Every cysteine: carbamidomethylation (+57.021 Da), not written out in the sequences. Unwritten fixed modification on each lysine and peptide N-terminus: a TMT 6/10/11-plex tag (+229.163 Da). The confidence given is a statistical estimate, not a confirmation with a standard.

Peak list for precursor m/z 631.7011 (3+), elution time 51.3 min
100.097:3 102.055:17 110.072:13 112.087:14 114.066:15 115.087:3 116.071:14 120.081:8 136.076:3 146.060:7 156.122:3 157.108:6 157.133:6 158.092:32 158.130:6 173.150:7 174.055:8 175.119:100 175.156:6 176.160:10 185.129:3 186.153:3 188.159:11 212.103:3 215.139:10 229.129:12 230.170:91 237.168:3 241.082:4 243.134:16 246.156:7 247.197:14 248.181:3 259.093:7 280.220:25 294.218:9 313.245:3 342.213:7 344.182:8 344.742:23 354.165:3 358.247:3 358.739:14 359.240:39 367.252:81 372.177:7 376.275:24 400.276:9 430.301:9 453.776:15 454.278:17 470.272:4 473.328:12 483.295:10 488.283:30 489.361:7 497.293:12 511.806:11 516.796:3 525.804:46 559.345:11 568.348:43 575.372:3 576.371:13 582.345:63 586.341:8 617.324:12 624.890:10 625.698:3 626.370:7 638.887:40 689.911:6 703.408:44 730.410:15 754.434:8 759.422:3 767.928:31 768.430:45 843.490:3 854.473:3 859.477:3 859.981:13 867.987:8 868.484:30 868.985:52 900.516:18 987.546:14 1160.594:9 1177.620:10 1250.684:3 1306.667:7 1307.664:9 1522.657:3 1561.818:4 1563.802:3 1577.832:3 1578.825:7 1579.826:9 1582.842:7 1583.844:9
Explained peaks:
102.055 → imm. E
112.087 → imm. R-NH3
157.108 → y1-H2O
157.133 → internal LA-CO
158.092 → y1-NH3
175.119 → y1
185.129 → internal LA
215.139 → internal LE-CO
229.129 → y2-NH3
230.170 → whole tag
241.082 → internal EE-H2O
243.134 → internal LE
246.156 → y2
259.093 → internal EE
294.218 → b1++
342.213 → y3-NH3
354.165 → internal LEE-H2O
358.739 → b2++
359.240 → y3
372.177 → internal LEE
453.776 → b3++
454.278 → b3++ isotope
470.272 → y4-H2O
488.283 → y4
497.293 → b4++
516.796 → b5-H2O++
525.804 → b5++
582.345 → b6++
617.324 → y5
625.698 → p-H2O+++
638.887 → b7++
703.408 → b8++
730.410 → y6
759.422 → b9-NH3++
767.928 → b9++
768.430 → b9++ isotope
843.490 → y7
900.516 → y8
987.546 → y9
1160.594 → y10-NH3
1177.620 → y10
1306.667 → y11
1307.664 → y11 isotope
ID: KEW[+3.9949]SGLLEELAR
Match confidence: 0.90
Competing matches: nothing close
Formula: C79[13C]8H143N19[15N]2O25
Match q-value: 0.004
Neutral mass: 1892.081 Da
Order not shown by the fragments: none

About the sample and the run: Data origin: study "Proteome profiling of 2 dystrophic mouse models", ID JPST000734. Taxon: Mus musculus. Muscle cryosections lysed in SDS, filter-aided digestion with trypsin, TMT10plex labelling, IPG-IEF pH 3.7-4.9 peptide fractionation; nanoLC C18 with DMSO/formic acid gradient, Q Exactive data-dependent top-5 HCD. Recorded for this sample: strain: C57BL/6 background; material: tibialis anterior muscle; health: mixed: healthy and Duchenne muscular dystrophy models; multiplexed genotypes: wild type, mdx, mdx52 (3 mice each); fraction: IEF fraction 66. Proteins were cut into peptides with trypsin. For these measurements the instrument was Q Exactive and fragmentation was done by HCD.